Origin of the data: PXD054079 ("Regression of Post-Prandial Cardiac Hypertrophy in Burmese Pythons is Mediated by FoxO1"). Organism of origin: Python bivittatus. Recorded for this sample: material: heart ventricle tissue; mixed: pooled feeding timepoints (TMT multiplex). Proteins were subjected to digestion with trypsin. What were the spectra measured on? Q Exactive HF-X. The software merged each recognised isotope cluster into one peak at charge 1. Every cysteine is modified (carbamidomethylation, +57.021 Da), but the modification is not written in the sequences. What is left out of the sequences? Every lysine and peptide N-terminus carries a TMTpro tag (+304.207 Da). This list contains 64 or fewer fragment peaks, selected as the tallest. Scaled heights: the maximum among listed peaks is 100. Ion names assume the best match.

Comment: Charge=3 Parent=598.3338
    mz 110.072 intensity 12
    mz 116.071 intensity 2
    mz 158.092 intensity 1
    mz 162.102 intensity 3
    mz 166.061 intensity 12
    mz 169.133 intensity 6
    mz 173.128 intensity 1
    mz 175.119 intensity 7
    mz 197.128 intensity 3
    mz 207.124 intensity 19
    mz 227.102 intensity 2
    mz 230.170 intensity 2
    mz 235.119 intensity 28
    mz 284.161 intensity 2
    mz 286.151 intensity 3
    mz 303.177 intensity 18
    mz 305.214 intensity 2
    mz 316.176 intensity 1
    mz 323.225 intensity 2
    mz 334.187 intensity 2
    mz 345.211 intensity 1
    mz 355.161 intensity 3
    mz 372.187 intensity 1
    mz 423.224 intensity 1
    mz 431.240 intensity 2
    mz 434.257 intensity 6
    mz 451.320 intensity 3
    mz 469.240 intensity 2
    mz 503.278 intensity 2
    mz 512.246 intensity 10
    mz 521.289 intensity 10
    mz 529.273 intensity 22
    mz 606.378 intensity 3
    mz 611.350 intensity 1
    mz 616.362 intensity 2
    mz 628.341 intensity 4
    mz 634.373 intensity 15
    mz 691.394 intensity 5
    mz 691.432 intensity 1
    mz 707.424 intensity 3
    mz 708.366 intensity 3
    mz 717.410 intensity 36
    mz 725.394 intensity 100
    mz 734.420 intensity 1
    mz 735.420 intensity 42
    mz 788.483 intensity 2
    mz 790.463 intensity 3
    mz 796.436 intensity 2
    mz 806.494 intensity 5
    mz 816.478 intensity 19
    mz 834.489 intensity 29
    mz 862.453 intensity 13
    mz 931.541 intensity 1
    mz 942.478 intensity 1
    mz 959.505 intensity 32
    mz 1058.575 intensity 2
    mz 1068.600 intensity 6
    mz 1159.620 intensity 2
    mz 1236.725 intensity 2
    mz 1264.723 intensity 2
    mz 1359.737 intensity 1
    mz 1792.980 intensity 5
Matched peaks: 175.119 y1 +R, 303.177 y2 +Q, 529.273 y4 +PE, 628.341 y5 +V, 725.394 y6 +P, 862.453 y7 +H, 959.505 y8 +P, 1058.575 y9 +V, 1159.620 y10 +T, 1359.737 y12 +SL, 434.257 b1 +E, 521.289 b2 +S, 634.373 b3 +L, 735.420 b4 +T, 834.489 b5 +V, 931.541 b6 +P, 1068.600 b7 +H, 1264.723 b9 +PV, 158.092 y1-NH3, 286.151 y2-NH3, 512.246 y4-NH3, 708.366 y6-NH3, 942.478 y8-NH3, 503.278 b2-H2O, 616.362 b3-H2O, 717.410 b4-H2O, 816.478 b5-H2O, 606.378 a3, 707.424 a4, 806.494 a5, 1236.725 a9, 1792.980 precursor, 169.133 VP-CO internal, 197.128 VP internal, 207.124 PH-CO internal, 227.102 PE internal, 235.119 PH internal, 334.187 VPH internal, 355.161 PEQ internal, 423.224 PVPE internal, 431.240 VPHP internal, 110.072 immonium H, 305.214 intact tag
Peptide matches:
1. ESLTVPHPVPEQR, very strong, 99%
Formula: C73[13C]7H130N20[15N]2O24
Calculated monoisotopic mass: 1791.9804 Da
Intensity explained: 91%
Protein's organism: Python bivittatus
Stretches of unproven order: P10-E11